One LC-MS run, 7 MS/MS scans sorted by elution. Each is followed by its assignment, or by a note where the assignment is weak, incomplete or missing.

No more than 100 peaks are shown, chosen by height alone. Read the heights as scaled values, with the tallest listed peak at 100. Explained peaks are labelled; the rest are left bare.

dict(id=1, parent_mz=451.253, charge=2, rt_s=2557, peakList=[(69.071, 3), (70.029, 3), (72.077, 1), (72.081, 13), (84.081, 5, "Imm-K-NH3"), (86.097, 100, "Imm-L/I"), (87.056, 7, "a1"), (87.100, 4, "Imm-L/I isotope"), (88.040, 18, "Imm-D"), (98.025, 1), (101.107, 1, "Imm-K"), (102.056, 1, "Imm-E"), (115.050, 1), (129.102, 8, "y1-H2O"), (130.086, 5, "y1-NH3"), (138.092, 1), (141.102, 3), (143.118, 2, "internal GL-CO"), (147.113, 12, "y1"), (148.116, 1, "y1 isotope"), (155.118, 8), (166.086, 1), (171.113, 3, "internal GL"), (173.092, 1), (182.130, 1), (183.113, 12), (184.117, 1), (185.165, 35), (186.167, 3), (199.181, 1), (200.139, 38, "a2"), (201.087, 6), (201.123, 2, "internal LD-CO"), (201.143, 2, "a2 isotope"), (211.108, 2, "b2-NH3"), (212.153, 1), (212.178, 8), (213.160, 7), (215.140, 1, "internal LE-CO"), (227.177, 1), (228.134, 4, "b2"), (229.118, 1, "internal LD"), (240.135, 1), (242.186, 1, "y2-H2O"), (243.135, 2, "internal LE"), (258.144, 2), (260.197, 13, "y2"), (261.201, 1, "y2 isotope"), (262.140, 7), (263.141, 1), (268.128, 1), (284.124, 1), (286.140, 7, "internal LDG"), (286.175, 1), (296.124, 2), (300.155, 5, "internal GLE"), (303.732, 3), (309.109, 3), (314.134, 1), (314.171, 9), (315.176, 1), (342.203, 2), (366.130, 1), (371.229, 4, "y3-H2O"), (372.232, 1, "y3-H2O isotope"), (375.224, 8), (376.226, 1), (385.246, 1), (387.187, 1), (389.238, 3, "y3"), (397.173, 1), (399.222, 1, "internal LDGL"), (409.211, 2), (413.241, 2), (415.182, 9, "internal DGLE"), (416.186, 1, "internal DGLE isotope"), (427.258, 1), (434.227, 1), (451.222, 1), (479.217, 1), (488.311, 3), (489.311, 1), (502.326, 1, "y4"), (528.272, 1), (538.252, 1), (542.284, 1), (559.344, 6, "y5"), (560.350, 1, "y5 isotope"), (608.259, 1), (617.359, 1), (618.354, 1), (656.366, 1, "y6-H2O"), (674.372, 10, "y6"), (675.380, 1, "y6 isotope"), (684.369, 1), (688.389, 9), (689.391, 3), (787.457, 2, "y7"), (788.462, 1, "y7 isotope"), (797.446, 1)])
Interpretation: NLDGLEIK
Match probability: 99%
Alternative assignments: none in contention
Theoretical neutral mass: 900.4916 Da
Intensity explained: 61%
Cleavages seen: 7 of 7
Looks chimeric with: IVAEILDK, 2+, precursor 450.77. Ions: 213.160: b2, 262.140: y2, 375.224: y3, 413.241: b4, 488.311: y4, 688.389: y6

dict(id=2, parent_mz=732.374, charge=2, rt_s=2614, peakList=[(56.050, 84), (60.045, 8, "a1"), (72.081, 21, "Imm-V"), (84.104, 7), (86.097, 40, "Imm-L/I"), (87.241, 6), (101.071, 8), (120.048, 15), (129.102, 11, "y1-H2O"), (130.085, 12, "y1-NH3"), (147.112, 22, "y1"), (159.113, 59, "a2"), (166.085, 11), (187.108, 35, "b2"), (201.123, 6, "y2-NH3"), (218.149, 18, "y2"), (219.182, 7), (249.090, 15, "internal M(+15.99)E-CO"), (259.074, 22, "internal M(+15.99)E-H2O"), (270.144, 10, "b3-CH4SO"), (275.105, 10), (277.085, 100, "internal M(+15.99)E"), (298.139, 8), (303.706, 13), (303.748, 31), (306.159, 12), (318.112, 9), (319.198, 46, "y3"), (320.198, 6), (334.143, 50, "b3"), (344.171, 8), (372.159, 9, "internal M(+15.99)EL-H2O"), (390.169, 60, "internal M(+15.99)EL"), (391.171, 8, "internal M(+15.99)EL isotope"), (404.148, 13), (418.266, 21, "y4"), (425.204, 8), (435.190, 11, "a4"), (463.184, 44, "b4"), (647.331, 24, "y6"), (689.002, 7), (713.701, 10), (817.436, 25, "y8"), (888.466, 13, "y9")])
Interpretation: SVM(+15.99)ELAGINDVTAK
Match probability: 99%
Alternative assignments: none in contention
Theoretical neutral mass: 1462.7337 Da
Intensity explained: 72%
Cleavages seen: 10 of 13

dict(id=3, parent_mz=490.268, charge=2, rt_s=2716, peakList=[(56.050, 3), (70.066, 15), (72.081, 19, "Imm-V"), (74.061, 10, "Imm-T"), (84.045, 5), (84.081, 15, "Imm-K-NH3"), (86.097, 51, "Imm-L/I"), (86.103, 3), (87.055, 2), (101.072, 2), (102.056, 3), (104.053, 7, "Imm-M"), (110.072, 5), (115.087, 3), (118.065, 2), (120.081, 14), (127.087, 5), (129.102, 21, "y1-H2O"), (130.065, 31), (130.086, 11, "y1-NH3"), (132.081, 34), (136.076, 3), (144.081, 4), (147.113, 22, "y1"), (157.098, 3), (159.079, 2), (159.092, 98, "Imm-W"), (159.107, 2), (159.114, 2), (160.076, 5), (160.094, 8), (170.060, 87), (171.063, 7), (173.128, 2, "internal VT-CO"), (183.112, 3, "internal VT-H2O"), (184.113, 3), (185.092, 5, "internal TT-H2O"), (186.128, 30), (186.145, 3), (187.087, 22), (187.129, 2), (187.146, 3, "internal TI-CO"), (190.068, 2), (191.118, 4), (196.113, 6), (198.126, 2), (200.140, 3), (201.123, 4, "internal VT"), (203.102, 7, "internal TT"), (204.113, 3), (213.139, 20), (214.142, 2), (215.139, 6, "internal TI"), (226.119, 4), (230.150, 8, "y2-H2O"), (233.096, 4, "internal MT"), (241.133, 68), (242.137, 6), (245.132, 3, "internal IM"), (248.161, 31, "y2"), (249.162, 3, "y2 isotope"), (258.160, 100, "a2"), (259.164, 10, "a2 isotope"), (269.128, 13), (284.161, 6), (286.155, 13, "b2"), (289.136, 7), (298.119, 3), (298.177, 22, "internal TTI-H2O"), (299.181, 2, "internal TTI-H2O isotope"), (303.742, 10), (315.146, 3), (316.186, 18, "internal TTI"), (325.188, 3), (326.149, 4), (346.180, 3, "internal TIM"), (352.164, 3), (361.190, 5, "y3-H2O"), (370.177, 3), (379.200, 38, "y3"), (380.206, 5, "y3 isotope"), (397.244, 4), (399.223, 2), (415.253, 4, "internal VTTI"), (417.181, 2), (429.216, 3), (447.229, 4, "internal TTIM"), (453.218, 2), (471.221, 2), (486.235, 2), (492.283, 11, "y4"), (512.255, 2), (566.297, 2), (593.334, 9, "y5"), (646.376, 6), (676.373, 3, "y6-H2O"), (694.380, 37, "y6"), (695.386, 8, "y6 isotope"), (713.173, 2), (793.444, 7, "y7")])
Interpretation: WVTTIMTK
Match probability: 99%
Alternative assignments: none in contention
Theoretical neutral mass: 978.5208 Da
Intensity explained: 55%
Cleavages seen: 7 of 7

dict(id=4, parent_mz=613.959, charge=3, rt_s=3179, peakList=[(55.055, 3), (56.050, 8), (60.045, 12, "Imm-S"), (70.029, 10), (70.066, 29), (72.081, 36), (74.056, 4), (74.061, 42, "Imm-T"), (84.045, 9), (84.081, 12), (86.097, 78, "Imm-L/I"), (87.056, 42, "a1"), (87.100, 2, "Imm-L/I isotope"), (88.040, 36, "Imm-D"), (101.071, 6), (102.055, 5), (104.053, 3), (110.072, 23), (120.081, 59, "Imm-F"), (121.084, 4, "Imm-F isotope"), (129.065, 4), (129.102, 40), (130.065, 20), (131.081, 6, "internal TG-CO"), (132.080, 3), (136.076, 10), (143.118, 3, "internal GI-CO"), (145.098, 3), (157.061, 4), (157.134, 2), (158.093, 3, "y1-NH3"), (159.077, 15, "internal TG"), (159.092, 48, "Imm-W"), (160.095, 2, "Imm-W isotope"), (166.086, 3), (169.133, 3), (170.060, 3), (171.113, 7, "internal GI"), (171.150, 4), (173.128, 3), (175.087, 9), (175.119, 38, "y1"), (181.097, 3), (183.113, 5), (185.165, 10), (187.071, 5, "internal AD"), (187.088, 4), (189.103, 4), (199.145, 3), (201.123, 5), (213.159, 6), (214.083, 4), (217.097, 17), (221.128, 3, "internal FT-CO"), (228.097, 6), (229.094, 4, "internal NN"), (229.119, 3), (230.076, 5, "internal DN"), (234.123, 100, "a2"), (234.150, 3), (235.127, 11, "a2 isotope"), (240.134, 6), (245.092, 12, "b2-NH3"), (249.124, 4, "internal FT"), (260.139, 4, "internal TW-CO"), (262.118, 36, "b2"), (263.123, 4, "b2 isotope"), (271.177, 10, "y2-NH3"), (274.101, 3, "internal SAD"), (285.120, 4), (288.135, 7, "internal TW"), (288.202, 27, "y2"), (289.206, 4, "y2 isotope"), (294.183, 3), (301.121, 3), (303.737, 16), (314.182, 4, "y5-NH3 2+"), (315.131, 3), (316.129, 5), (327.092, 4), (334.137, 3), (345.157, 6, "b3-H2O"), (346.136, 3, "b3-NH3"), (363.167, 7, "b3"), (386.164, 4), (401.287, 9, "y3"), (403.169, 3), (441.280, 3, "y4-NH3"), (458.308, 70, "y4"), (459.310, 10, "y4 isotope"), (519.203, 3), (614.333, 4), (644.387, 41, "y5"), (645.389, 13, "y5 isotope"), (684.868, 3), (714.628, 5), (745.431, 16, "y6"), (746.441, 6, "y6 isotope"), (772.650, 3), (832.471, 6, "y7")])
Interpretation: NFTGSSADNNSTWGILR
Match probability: 99%
Alternative assignments: none in contention
Theoretical neutral mass: 1838.8547 Da
Intensity explained: 67%
Cleavages seen: 9 of 16

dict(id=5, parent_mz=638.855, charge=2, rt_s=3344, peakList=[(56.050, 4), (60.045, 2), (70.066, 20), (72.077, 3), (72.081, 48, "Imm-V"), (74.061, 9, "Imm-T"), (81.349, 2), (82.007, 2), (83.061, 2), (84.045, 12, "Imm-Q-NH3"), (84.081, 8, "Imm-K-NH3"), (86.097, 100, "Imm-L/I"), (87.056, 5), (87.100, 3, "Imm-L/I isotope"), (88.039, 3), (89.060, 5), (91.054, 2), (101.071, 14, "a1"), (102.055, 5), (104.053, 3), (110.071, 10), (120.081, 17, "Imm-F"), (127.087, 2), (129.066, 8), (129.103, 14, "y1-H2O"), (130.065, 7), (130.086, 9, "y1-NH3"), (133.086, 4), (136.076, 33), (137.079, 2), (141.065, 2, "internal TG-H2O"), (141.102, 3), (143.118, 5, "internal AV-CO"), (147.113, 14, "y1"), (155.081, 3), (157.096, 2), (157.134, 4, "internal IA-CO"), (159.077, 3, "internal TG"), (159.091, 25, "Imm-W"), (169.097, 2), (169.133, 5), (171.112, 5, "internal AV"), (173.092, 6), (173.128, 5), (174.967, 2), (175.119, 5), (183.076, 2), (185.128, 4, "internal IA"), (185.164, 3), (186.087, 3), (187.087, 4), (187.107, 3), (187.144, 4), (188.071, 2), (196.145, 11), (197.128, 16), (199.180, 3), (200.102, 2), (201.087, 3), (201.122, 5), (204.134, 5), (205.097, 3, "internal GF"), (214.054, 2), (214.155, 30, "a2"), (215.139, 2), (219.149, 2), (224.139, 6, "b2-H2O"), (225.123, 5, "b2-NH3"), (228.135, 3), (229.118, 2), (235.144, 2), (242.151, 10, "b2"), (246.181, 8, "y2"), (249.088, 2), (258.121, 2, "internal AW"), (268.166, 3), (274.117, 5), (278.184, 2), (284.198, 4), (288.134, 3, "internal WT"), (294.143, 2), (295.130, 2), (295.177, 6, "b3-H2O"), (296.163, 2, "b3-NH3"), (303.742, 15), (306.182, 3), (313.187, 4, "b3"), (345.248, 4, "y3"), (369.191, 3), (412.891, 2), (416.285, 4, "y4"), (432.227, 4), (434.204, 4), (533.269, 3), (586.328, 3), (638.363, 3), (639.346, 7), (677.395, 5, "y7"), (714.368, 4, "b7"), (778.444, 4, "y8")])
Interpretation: QIAWTGGFAVVK
Match probability: 99%
Alternative assignments: none in contention
Theoretical neutral mass: 1275.6976 Da
Intensity explained: 57%
Cleavages seen: 9 of 11

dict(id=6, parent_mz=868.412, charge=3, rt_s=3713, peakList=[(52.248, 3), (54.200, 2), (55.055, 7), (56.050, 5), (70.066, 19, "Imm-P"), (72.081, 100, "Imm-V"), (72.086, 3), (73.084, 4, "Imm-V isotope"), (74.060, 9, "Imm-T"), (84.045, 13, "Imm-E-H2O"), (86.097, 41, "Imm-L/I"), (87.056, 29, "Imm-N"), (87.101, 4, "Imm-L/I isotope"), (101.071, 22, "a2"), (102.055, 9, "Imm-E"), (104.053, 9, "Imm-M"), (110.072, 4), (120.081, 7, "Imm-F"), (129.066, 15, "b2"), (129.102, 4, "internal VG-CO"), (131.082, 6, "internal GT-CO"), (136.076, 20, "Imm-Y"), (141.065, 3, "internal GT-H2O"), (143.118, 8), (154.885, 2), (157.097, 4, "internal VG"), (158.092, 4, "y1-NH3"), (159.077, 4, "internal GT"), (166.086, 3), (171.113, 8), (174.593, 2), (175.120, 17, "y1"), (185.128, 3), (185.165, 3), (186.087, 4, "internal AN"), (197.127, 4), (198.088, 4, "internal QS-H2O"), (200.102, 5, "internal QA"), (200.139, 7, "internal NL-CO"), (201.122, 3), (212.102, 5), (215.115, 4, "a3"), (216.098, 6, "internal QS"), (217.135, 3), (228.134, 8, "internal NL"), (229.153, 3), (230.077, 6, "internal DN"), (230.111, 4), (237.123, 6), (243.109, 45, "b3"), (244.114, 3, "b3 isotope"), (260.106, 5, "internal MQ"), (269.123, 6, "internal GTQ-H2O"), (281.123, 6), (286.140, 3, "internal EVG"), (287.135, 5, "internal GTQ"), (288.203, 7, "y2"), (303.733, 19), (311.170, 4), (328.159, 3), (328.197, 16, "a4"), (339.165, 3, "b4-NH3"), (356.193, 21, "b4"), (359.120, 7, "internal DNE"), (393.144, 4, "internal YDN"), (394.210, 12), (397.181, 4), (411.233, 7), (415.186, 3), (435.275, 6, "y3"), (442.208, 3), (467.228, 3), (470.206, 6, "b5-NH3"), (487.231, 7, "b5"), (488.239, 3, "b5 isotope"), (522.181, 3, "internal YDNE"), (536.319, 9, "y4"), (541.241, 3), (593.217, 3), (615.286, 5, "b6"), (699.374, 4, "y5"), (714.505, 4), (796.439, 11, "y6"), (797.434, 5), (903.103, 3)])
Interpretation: GANLMQAYDNEVGAGTQSPYTFLR
Match probability: 90%
Alternative assignments: none in contention
Theoretical neutral mass: 2602.2122 Da
Intensity explained: 78%
Cleavages seen: 11 of 23

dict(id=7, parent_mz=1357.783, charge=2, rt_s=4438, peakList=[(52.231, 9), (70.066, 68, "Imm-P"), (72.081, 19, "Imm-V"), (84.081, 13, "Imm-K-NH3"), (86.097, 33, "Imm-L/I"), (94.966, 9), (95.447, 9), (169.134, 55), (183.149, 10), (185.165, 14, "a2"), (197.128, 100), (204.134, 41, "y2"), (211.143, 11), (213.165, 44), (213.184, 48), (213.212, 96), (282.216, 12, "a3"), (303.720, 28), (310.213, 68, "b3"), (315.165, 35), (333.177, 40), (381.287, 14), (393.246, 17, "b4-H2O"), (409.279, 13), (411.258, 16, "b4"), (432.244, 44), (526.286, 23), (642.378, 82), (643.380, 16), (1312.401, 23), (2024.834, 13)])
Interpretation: VLPTGYLTPALSQFLTLLGQRGLAGK
Match probability: 60%
Alternative assignments: LVPVITDGSAVLGLGNIGPGAGLPIVEGK with an M+1 precursor (confidence 15%)
Another sequence also explains some of the peaks.

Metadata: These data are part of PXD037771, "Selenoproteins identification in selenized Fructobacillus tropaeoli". Sample: Fructobacillus tropaeoli. Conditions of this sample: strain: CRL 2034; material: cell-free extract; medium: MRSf; time: 24 h growth; extract: size-exclusion chromatography selenium peak fraction, trypsin digest. Enzyme used for proteolysis: trypsin. Measured on Q Exactive HF (HCD).